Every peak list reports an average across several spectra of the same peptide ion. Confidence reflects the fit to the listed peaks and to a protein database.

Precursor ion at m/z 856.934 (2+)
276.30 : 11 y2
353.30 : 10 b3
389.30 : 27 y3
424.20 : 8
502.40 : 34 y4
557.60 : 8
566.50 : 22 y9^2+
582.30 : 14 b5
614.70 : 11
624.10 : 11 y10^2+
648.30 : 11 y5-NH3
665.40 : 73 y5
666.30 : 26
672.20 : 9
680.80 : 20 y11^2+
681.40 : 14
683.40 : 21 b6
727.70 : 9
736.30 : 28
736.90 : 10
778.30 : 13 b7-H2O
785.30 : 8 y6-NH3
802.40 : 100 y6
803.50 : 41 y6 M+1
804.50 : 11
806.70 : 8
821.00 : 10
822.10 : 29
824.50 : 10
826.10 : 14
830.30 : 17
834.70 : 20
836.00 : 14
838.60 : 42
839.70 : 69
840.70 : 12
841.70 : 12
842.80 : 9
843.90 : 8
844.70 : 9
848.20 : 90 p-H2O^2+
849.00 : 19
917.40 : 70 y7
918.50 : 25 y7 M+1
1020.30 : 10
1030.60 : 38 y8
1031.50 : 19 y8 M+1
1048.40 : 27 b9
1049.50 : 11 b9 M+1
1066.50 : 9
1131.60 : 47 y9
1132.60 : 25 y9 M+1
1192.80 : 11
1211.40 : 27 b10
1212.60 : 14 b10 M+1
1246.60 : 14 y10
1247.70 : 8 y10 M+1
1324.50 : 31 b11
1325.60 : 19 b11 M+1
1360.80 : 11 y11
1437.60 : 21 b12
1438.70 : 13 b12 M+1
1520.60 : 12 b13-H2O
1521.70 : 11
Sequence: Q(-17.03)IQNDTLDHYLLTR (confident)
PTMs: cyclisation to pyroglutamate on Q1
Calculated mass: 1711.8529 Da

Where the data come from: The sample was sourced from Schizosaccharomyces pombe. Fragmentation mode: CID. MS2 resolution: low (0.5 m/z tolerance).